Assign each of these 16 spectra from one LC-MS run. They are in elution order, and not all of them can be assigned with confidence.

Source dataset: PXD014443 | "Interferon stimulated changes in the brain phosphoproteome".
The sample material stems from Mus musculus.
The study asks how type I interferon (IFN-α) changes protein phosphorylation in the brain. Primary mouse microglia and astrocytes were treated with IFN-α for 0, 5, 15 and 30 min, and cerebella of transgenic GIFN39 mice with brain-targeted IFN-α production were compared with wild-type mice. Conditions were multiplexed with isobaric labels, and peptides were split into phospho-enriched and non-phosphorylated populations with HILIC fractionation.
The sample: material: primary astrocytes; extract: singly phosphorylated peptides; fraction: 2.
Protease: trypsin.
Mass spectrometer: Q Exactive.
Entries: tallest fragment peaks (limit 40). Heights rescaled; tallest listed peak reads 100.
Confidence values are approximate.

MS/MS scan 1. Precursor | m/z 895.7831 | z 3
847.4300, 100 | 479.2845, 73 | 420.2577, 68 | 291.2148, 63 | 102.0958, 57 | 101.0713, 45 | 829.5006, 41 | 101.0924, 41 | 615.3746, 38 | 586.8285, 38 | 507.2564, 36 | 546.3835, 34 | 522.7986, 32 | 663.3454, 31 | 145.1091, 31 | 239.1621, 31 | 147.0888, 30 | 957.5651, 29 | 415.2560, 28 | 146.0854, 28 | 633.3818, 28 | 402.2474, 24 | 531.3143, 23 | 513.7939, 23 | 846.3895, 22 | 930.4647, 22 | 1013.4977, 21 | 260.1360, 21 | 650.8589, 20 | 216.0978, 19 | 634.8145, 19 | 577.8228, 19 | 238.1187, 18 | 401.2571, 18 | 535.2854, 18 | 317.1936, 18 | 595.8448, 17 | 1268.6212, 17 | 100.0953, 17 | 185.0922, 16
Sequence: (itraq4)-DK(itraq4)TPVQSQQPSATT(ph)PSGADEK(itraq4) selected as M+1
Reliability: 90%
Mods: an iTRAQ 4-plex tag on the N-terminus, an iTRAQ 4-plex tag on K2, phosphorylation on T14 and an iTRAQ 4-plex tag on K21
Backbone bonds with an ion: 12 of 20
Peak assignments: {"y1": 291.21, "y2": 420.26, "y3": 535.29, "y5": 663.35, "y7": 847.43, "b1": 260.14, "b3": 633.38, "b3^2": 317.19, "b5": 829.50, "b5^2": 415.26, "b6": 957.57, "b6^2": 479.28, "b7^2": 522.80, "b8^2": 586.83, "b9^2": 650.86, "y2-H2O": 402.25, "y8-H3PO4": 930.46, "b3-H2O": 615.37, "b7-H2O^2": 513.79, "b8-H2O^2": 577.82, "int(PS)": 185.09, "int(QS)": 216.10, "Imm-Q": 101.07, "cleaved tag": 145.11}

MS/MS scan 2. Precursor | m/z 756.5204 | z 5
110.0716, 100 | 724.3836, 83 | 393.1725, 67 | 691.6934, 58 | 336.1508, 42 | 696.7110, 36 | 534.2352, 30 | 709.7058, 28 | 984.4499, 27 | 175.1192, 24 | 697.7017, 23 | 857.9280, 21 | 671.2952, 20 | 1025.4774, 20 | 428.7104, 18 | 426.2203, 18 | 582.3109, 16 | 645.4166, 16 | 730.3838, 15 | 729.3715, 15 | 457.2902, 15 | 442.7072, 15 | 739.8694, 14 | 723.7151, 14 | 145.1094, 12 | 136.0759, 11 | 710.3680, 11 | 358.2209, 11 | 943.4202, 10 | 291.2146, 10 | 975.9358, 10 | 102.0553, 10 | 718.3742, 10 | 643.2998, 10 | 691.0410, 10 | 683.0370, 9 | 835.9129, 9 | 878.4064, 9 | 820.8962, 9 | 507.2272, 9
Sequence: (itraq4)-EMEHNVEETY(ph)GEHPDDK(itraq4)NNDGEEQGVHNR selected as M+2
Reliability: 85%
Other contenders: (itraq4)-EMEHNVEET(ph)YGEHPDDK(itraq4)NNDGEEQGVHNR selected as M+2 (prob. 5%)
The peaks do not settle the modification site.
Mods: an iTRAQ 4-plex tag on the N-terminus, phosphorylation on Y10 and an iTRAQ 4-plex tag on K17
Backbone bonds with an ion: 13 of 28
Peak assignments (top candidate): {"y1": 175.12, "y3": 426.22, "y5": 582.31, "y6": 710.37, "y9": 1025.48, "y13^2": 820.90, "y14^2": 878.41, "y16^2": 984.45, "b3": 534.24, "b4": 671.30, "b4^2": 336.15, "b5^2": 393.17, "b6^2": 442.71, "b7^2": 507.23, "y16-NH3^2": 975.94, "a4": 643.30, "Imm-E": 102.06, "Imm-H": 110.07, "Imm-Y": 136.08, "cleaved tag": 145.11}

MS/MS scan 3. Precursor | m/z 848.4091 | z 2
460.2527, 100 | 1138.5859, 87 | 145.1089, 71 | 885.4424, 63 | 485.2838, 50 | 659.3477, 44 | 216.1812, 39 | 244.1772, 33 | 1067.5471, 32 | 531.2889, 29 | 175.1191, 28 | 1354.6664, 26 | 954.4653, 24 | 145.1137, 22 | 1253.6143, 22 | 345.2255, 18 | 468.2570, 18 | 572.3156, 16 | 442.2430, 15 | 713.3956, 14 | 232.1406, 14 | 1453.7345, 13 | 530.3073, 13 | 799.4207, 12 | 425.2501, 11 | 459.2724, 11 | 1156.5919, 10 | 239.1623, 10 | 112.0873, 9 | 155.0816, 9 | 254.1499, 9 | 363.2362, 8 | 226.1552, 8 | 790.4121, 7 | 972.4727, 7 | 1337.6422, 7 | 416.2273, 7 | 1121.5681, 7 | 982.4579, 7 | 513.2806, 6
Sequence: (itraq4)-VTNAIS(ph)PESSPGVGR selected as M+1
Reliability: 70%
Other contenders: (itraq4)-VT(ph)N(deam)AISPESSPGVGR (prob. 20%)
Peak assignments (top candidate): {"y1": 175.12, "y2": 232.14, "y5": 485.28, "y6": 572.32, "y7": 659.35, "y9": 885.44, "b1": 244.18, "b2": 345.23, "b3": 459.27, "b4": 530.31, "y5-NH3": 468.26, "y10-H3PO4": 954.47, "y11-H3PO4": 1067.55, "y12-H3PO4": 1138.59, "b3-NH3": 442.24, "b4-NH3": 513.28, "a1": 216.18, "int(PG)": 155.08, "int(PGV)": 254.15, "Imm-R-NH3": 112.09, "cleaved tag": 145.11}

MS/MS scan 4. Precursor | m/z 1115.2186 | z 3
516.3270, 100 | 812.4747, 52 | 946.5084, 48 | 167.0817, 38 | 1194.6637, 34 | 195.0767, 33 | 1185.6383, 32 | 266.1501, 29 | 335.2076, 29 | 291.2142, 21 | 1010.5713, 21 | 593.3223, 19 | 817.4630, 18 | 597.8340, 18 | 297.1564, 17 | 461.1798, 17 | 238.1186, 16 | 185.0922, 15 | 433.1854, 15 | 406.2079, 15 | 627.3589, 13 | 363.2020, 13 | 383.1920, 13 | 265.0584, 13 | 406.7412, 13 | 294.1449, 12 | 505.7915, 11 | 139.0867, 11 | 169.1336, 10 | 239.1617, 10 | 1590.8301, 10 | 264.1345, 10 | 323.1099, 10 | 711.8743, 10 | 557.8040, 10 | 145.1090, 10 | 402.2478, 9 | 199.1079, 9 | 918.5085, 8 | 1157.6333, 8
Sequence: (itraq4)-AAEEK(itraq4)EPAAPAS(ph)PAPS(ph)PVPSPTPAQPQK(itraq4) selected as M+1
Reliability: 90%
Mods: an iTRAQ 4-plex tag on the N-terminus, an iTRAQ 4-plex tag on K5, phosphorylation on S12, phosphorylation on S16 and an iTRAQ 4-plex tag on K28
Backbone bonds with an ion: 9 of 27
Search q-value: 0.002
Peak assignments: {"y1": 291.21, "y3": 516.33, "y6": 812.47, "y6^2": 406.74, "y8": 1010.57, "y8^2": 505.79, "y10": 1194.66, "y10^2": 597.83, "b5": 817.46, "b6": 946.51, "b8^2": 557.80, "b9": 1185.64, "b9^2": 593.32, "y2-NH3": 402.25, "y4-NH3": 627.36, "b12-H3PO4^2": 711.87, "b14-H3PO4": 1590.83, "a6": 918.51, "a9": 1157.63, "int(PS-H2O)": 167.08, "int(PS)": 185.09, "int(PT)": 199.11, "int(S(ph)P)": 265.06, "int(PAP)": 266.15, "int(PAQ)": 297.16, "int(PSPT)": 383.19, "int(PS(ph)PV)": 461.18, "cleaved tag": 145.11}

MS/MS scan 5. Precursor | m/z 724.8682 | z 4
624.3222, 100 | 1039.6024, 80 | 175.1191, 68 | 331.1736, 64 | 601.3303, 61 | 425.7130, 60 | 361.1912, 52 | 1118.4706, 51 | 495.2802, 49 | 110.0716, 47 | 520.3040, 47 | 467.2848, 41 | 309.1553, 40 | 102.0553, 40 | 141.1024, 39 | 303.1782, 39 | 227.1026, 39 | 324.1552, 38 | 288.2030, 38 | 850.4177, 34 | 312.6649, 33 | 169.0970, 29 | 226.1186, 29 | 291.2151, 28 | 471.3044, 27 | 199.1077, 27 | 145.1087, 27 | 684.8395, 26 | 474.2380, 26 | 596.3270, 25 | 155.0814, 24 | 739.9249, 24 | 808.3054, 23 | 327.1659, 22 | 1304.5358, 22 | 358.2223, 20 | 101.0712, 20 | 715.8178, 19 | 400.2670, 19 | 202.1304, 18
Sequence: (itraq4)-VNHEPEPASGAS(ph)PGATIPK(itraq4)SPSQ(deam)LR
Reliability: 60%
Other contenders: (itraq4)-VNHEPEPASGAS(ph)PGATIPK(itraq4)SPSQLR selected as M+1 (prob. 10%); (itraq4)-VNHEPEPASGASPGATIPK(itraq4)S(ph)PSQLR selected as M+1 (prob. 5%); (itraq4)-VNHEPEPAS(ph)GASPGATIPK(itraq4)SPSQLR selected as M+1 (prob. 5%)
Peak assignments (top candidate): {"y1": 175.12, "y2": 288.20, "y5": 601.33, "b2": 358.22, "b3": 495.28, "b4": 624.32, "b4^2": 312.66, "b5^2": 361.19, "b6": 850.42, "b6^2": 425.71, "b7^2": 474.24, "y8-H2O": 1039.60, "y8-H2O^2": 520.30, "y13-H2O^2": 739.92, "a3": 467.28, "a4": 596.33, "int(PA-CO)": 141.10, "int(PG)": 155.08, "int(PA)": 169.10, "int(EP-CO)": 199.11, "int(PGA)": 226.12, "int(EP)": 227.10, "int(PEP)": 324.16, "int(PGAT)": 327.17, "Imm-E": 102.06, "Imm-H": 110.07, "cleaved tag": 145.11}

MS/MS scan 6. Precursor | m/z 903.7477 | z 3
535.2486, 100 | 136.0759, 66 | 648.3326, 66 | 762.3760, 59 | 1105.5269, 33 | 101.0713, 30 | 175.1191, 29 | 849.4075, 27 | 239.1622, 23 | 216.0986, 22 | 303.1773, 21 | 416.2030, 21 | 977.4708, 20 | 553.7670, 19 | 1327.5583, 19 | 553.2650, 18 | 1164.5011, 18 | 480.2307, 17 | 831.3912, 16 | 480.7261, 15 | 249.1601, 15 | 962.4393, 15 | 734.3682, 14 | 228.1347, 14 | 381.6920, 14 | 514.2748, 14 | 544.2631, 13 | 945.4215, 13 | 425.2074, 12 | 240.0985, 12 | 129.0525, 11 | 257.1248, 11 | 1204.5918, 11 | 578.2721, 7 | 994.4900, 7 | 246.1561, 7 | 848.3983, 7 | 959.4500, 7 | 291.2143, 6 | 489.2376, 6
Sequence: (itraq4)-TSSDLNSQQVLYSDNNGYQM(ox)QR selected as M+1
Reliability: 55%
Other contenders: (itraq4)-TSSDLNSQQVLYSDNN(deam)GYQM(ox)QR (prob. 35%); (itraq4)-TSSDLNSQQVLYSDN(deam)NGYQM(ox)QR (prob. 10%)
Deamidation and a 13C precursor both add about 1 Da.
Peak assignments (top candidate): {"y1": 175.12, "y2": 303.18, "y4": 578.27, "b1": 246.16, "b4": 535.25, "b5": 648.33, "b6": 762.38, "b7": 849.41, "b8": 977.47, "b9": 1105.53, "b10": 1204.59, "y4-CH4SO": 514.27, "y7-CH4SO": 848.40, "y8-CH4SO": 962.44, "y10-CH4SO": 1164.50, "b7-H2O": 831.39, "b8-H2O": 959.45, "int(SQ)": 216.10, "int(LN)": 228.13, "int(QQ)": 257.12, "Imm-Q": 101.07, "Imm-Y": 136.08}

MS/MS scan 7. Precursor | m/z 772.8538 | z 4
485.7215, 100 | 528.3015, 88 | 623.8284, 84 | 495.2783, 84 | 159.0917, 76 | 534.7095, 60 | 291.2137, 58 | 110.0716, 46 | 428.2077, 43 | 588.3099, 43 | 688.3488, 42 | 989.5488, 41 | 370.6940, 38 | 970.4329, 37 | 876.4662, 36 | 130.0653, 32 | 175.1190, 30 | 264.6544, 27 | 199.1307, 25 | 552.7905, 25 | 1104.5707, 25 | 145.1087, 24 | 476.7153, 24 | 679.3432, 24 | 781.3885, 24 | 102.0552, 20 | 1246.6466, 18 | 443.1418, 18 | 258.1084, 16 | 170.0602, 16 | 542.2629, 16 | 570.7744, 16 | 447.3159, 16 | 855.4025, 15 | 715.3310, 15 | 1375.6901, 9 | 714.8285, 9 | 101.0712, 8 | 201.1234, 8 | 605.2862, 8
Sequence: (itraq4)-RSAS(ph)PDDDLGSSNWEAADLGNEERK(itraq4) selected as M+1
Reliability: 85%
Other contenders: (itraq4)-RS(ph)ASPDDDLGSSNWEAADLGNEERK(itraq4) selected as M+1 (prob. 10%)
The peaks do not settle the modification site.
Mods: an iTRAQ 4-plex tag on the N-terminus, phosphorylation on S4 and an iTRAQ 4-plex tag on K25
Backbone bonds with an ion: 10 of 24
Peak assignments (top candidate): {"y1": 291.21, "y2": 447.32, "y6": 876.47, "y7": 989.55, "y7^2": 495.28, "y8": 1104.57, "y8^2": 552.79, "y9^2": 588.31, "y10": 1246.65, "y10^2": 623.83, "y11": 1375.69, "y11^2": 688.35, "y12^2": 781.39, "b8^2": 534.71, "y11-H2O^2": 679.34, "b4-H3PO4": 528.30, "b4-H3PO4^2": 264.65, "b6-H3PO4^2": 370.69, "b7-H3PO4": 855.40, "b7-H3PO4^2": 428.21, "b8-H3PO4": 970.43, "b8-H3PO4^2": 485.72, "b9-H3PO4^2": 542.26, "b10-H3PO4^2": 570.77, "b13-H3PO4^2": 714.83, "int(AAD)": 258.11, "int(PDDD)": 443.14, "Imm-E": 102.06, "Imm-W": 159.09, "cleaved tag": 145.11, "b13-H3PO4^2 M+1": 715.33}

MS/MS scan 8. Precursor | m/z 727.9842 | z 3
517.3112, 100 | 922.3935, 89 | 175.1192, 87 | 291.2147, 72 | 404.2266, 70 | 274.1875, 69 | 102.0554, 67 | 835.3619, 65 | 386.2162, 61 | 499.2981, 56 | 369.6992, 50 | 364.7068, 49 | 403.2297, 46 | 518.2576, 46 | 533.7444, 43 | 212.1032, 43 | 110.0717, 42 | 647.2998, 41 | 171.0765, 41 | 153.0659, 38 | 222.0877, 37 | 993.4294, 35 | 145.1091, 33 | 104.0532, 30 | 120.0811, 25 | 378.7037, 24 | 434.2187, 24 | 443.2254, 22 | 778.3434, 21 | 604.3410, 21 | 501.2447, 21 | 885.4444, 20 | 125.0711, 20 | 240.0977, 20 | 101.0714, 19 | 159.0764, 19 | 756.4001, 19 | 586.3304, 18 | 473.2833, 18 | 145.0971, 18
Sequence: (itraq4)-SATLSS(ph)TESTASGMQ(deam)DEVR
Reliability: 90%
Mods: an iTRAQ 4-plex tag on the N-terminus, phosphorylation on S6 and deamidation on Q15
Backbone bonds with an ion: 12 of 18
Peak assignments: {"y1": 175.12, "y2": 274.19, "y3": 403.23, "y4": 518.26, "y5": 647.30, "y6": 778.34, "y7": 835.36, "y8": 922.39, "y9": 993.43, "b3": 404.23, "b4": 517.31, "b5": 604.34, "b3-H2O": 386.22, "b4-H2O": 499.30, "b5-H2O": 586.33, "int(AS)": 159.08, "Imm-E": 102.06, "Imm-M": 104.05, "cleaved tag": 145.11}

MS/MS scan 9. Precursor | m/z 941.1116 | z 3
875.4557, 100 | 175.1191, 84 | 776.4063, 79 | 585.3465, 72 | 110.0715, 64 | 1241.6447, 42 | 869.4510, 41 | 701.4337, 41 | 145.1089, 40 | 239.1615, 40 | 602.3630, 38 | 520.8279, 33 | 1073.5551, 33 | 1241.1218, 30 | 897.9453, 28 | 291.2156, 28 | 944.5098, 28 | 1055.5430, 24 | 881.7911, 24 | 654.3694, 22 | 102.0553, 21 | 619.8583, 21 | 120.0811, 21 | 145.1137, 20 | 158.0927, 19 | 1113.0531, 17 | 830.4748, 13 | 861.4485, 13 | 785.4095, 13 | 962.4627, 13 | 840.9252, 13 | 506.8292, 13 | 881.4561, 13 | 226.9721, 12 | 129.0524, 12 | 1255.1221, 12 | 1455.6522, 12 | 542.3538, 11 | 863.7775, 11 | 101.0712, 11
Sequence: (itraq4)-LQRPK(itraq4)EES(ph)S(ph)EDENEVSNILR selected as M+1
Reliability: 99%
Mods: an iTRAQ 4-plex tag on the N-terminus, an iTRAQ 4-plex tag on K5, phosphorylation on S8 and phosphorylation on S9
Backbone bonds with an ion: 9 of 19
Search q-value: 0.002
Peak assignments: {"y1": 175.12, "y5": 602.36, "y6": 701.43, "y7": 830.47, "y8": 944.51, "y9": 1073.56, "b3": 542.35, "b6^2": 520.83, "b7^2": 585.35, "y1-NH3": 158.09, "y9-H2O": 1055.54, "b8-H3PO4^2": 619.86, "Imm-Q": 101.07, "Imm-E": 102.06, "cleaved tag": 145.11}

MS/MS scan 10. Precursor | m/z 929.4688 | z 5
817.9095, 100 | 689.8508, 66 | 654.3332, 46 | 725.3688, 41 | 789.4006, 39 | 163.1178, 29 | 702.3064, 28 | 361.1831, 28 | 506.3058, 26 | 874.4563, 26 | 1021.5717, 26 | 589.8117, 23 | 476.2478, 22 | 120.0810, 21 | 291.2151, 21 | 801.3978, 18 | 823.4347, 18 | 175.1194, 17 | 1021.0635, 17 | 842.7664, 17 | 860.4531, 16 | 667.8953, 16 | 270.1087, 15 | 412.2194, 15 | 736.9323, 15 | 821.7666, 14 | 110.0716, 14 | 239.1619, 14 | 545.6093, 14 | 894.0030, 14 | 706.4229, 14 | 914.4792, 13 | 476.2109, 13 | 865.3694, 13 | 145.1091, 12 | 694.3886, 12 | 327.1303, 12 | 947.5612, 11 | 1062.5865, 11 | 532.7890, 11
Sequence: (itraq4)-RQQHEQLNEAAQGILTGPGDM(ox)S(ph)PSASQVHK(itraq4)DLQSISQK(itraq4) selected as M+1
Reliability: 75%
Other contenders: (itraq4)-RQQHEQLNEAAQGILT(ph)GPGDM(ox)SPSASQVHK(itraq4)DLQSISQK(itraq4) selected as M+1 (prob. 5%)
The peaks do not settle the modification site.
Peak assignments (top candidate): {"y1": 291.22, "y3": 506.31, "y5": 706.42, "y7": 947.56, "y8": 1062.59, "y9^2": 667.90, "y16^2": 1021.06, "b4": 694.39, "b5": 823.43, "b5^2": 412.22, "b6^2": 476.25, "b7^2": 532.79, "b8^2": 589.81, "b9^2": 654.33, "b10^2": 689.85, "b11^2": 725.37, "b12^2": 789.40, "b13^2": 817.91, "b13^3": 545.61, "b14^2": 874.46, "int(PGD)": 270.11, "int(GPGD)": 327.13, "Imm-H": 110.07, "cleaved tag": 145.11, "y16^2 M+1": 1021.57}

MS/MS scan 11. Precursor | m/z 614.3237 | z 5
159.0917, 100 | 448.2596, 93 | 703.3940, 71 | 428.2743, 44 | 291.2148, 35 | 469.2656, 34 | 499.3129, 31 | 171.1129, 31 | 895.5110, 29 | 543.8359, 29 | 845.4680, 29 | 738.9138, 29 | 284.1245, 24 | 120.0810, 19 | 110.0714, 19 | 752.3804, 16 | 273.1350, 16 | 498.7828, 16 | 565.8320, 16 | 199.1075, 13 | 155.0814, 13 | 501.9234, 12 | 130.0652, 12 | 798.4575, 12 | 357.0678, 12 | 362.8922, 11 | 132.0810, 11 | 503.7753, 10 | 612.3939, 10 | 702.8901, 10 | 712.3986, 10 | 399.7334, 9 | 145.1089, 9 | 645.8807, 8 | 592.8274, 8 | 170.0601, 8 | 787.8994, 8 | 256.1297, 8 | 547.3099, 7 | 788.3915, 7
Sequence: (itraq4)-K(itraq4)GS(ph)K(itraq4)VGDFGDAVNWPTPGEIAHK(itraq4) selected as M+1
Reliability: 95%
Mods: an iTRAQ 4-plex tag on the N-terminus, an iTRAQ 4-plex tag on K1, phosphorylation on S3, an iTRAQ 4-plex tag on K4 and an iTRAQ 4-plex tag on K23
Backbone bonds with an ion: 11 of 22
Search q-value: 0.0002
Peak assignments: {"y1": 291.21, "y2": 428.27, "y3": 499.31, "y4": 612.39, "y6": 798.46, "y6^2": 399.73, "y7": 895.51, "y7^2": 448.26, "y8^2": 498.78, "y9^2": 547.31, "b7^2": 592.83, "b10^2": 752.38, "b10^3": 501.92, "b11^2": 787.90, "b7-H3PO4^2": 543.84, "b9-H3PO4^2": 645.88, "b10-H3PO4^2": 703.39, "b11-H3PO4^2": 738.91, "b13-H3PO4^2": 845.47, "int(PG)": 155.08, "int(AV)": 171.11, "int(PT)": 199.11, "int(TPG)": 256.13, "int(PGE)": 284.12, "Imm-H": 110.07, "Imm-F": 120.08, "Imm-W": 159.09, "cleaved tag": 145.11}

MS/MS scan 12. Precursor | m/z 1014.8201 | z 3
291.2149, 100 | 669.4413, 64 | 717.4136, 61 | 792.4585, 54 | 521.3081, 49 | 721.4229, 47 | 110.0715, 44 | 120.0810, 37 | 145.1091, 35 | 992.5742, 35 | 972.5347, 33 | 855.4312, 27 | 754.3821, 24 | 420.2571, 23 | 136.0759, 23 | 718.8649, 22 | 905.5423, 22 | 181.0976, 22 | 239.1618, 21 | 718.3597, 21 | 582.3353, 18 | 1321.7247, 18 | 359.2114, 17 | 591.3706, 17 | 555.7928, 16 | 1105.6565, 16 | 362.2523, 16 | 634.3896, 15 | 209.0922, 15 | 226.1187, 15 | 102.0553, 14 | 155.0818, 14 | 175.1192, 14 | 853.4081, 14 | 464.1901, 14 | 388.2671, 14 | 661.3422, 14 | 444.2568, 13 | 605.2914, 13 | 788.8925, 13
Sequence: (itraq4)-SSK(itraq4)GS(ph)PTGSS(ph)PNNASELSLASLTEK(itraq4) selected as M+1
Reliability: 70%
Other contenders: (itraq4)-SSK(itraq4)GS(ph)PTGS(ph)SPNNASELSLASLTEK(itraq4) selected as M+1 (prob. 15%)
The peaks do not settle the modification site.
Peak assignments (top candidate): {"y1": 291.21, "y2": 420.26, "y3": 521.31, "y4": 634.39, "y5": 721.42, "y6": 792.46, "y7": 905.54, "y8": 992.57, "y9": 1105.66, "y11": 1321.72, "b3": 591.37, "b5-H3PO4": 717.41, "b5-H3PO4^2": 359.21, "b8-H3PO4": 972.53, "Imm-E": 102.06, "cleaved tag": 145.11}

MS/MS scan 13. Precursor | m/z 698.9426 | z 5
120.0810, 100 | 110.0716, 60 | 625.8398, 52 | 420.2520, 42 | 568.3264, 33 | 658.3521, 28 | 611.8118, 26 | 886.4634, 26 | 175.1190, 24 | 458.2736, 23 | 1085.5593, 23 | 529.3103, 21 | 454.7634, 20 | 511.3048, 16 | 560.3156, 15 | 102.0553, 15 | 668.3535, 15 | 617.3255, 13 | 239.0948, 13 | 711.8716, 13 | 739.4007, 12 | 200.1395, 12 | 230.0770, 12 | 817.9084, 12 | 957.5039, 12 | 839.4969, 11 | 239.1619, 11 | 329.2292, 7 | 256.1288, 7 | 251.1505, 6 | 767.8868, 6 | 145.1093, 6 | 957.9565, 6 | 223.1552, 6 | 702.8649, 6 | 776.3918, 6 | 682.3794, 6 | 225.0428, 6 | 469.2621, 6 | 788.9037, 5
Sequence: (itraq4)-ALEAELDAQHLSETFDNIDNLS(ph)PK(itraq4)ASHR selected as M+1
Reliability: 95%
Mods: an iTRAQ 4-plex tag on the N-terminus, phosphorylation on S22 and an iTRAQ 4-plex tag on K24
Backbone bonds with an ion: 14 of 27
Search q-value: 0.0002
Peak assignments: {"y1": 175.12, "y6": 839.50, "y6^2": 420.25, "b2": 329.23, "b3": 458.27, "b4": 529.31, "b5": 658.35, "b7": 886.46, "b8": 957.50, "b9": 1085.56, "b10^2": 611.81, "b11^2": 668.35, "b12^2": 711.87, "b13^2": 776.39, "b16^2": 957.96, "y7-H3PO4^2": 454.76, "y9-H3PO4^2": 568.33, "y10-H3PO4^2": 625.84, "y11-H3PO4^2": 682.38, "y12-H3PO4^2": 739.40, "b4-H2O": 511.30, "b12-H2O^2": 702.86, "b14-H2O^2": 817.91, "int(HL-CO)": 223.16, "int(DN)": 230.08, "int(HL)": 251.15, "Imm-E": 102.06, "Imm-H": 110.07, "Imm-F": 120.08, "cleaved tag": 145.11}

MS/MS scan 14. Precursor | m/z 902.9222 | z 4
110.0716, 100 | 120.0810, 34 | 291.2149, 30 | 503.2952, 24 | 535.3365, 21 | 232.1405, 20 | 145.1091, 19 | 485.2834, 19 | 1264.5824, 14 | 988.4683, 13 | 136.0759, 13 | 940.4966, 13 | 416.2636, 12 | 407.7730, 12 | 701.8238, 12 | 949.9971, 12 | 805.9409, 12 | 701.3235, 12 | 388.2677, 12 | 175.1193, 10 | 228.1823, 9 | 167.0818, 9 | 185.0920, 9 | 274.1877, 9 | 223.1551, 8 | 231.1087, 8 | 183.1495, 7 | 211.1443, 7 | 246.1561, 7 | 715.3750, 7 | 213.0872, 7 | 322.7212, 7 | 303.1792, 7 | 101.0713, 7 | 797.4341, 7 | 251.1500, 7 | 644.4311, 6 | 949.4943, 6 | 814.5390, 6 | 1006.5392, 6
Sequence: (itraq4)-ASLSPDASDFEHITADT(ph)PSRPLS(ph)ATSNPFK(itraq4) selected as M+1
Reliability: 25%
Other contenders: (itraq4)-ASLSPDASDFEHITADT(ph)PS(ph)RPLSATSNPFK(itraq4) selected as M+1 (prob. 20%); (itraq4)-ASLSPDASDFEHITADTPS(ph)RPLS(ph)ATSNPFK(itraq4) selected as M+1 (prob. 10%); (itraq4)-ASLSPDASDFEHITADTPSRPLSAT(ph)S(ph)NPFK(itraq4) selected as M+1 (prob. 10%)
The peaks do not settle the modification site.
Peak assignments (top candidate): {"y1": 291.21, "y3": 535.34, "b2": 303.18, "b3": 416.26, "b4": 503.30, "b6": 715.38, "b9": 988.47, "b11": 1264.58, "b12^2": 701.32, "y1-NH3": 274.19, "b4-H2O": 485.28, "a3": 388.27, "int(SP-H2O)": 167.08, "int(PL-CO)": 183.15, "int(SP)": 185.09, "int(PL)": 211.14, "int(PD)": 213.09, "int(HI-CO)": 223.16, "int(HI)": 251.15, "Imm-H": 110.07, "Imm-F": 120.08, "cleaved tag": 145.11, "b12^2 M+1": 701.82}

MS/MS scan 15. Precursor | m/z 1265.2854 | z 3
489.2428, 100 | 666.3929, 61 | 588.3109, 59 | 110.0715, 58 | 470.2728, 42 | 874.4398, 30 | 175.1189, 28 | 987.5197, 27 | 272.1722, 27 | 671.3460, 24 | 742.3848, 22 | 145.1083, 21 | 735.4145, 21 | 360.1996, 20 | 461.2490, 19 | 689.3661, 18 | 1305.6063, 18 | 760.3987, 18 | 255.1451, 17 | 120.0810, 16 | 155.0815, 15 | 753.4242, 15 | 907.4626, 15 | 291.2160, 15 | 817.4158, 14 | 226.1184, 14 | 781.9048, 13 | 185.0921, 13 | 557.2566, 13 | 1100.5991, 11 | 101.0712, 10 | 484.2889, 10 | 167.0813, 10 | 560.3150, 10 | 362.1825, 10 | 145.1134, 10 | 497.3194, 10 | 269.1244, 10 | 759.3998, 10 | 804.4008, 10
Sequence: (itraq4)-SQEVTAGGILGPGNHLLDSPSLTPGEDGDS(ph)PVPTPR selected as M+2
Reliability: 90%
Mods: an iTRAQ 4-plex tag on the N-terminus and phosphorylation on S30
Backbone bonds with an ion: 14 of 35
Peak assignments: {"y1": 175.12, "y2": 272.17, "y4": 470.27, "y6": 666.39, "b2": 360.20, "b3": 489.24, "b4": 588.31, "b5": 689.37, "b6": 760.40, "b7": 817.42, "b8": 874.44, "b9": 987.52, "b10": 1100.60, "b15^2": 781.90, "y2-NH3": 255.15, "y7-H3PO4": 735.41, "y9-H3PO4": 907.46, "y13-H3PO4": 1305.61, "b5-H2O": 671.35, "b6-H2O": 742.38, "a3": 461.25, "a4": 560.32, "int(GP)": 155.08, "int(SP-H2O)": 167.08, "int(SP)": 185.09, "int(PGN)": 269.12, "Imm-Q": 101.07, "Imm-H": 110.07, "cleaved tag": 145.11}

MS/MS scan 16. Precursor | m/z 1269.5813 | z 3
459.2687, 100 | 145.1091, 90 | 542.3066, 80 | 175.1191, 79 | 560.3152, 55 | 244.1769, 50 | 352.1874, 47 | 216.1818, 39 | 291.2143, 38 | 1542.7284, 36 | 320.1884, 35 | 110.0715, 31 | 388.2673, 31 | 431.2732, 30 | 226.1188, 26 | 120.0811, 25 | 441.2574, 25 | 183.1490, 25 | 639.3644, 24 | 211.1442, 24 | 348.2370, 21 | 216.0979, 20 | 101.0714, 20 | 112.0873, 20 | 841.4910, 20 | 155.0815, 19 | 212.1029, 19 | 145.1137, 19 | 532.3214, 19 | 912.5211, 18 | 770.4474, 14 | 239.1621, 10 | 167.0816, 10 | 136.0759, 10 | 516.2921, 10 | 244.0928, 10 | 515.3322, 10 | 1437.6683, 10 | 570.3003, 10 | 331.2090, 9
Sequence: (itraq4)-VSQTPIAAGTGPNFSLSDLESSSYYSMS(ph)PGAM(ox)RR selected as M+2
Reliability: 25%
Other contenders: (itraq4)-VSQTPIAAGT(ph)GPNFSLSDLESSSYYSMSPGAM(ox)RR selected as M+2 (prob. 10%); (itraq4)-VSQTPIAAGTGPNFSLS(ph)DLESSSYYSMSPGAM(ox)RR selected as M+2 (prob. 5%); (itraq4)-VSQTPIAAGTGPNFS(ph)LSDLESSSYYSMSPGAM(ox)RR selected as M+2 (prob. 5%)
The peaks do not settle the modification site.
Peak assignments (top candidate): {"y1": 175.12, "y6^2": 352.19, "b1": 244.18, "b2": 331.21, "b3": 459.27, "b4": 560.32, "b6": 770.45, "b7": 841.49, "b8": 912.52, "y6-CH4SO^2": 320.19, "b3-H2O": 441.26, "b4-H2O": 542.31, "b5-H2O": 639.36, "a1": 216.18, "a3": 431.27, "a4": 532.32, "int(GP)": 155.08, "int(PI-CO)": 183.15, "int(PI)": 211.14, "int(PN)": 212.10, "int(SQ)": 216.10, "int(PGA)": 226.12, "Imm-Q": 101.07, "Imm-R-NH3": 112.09, "Imm-F": 120.08, "Imm-Y": 136.08, "cleaved tag": 145.11}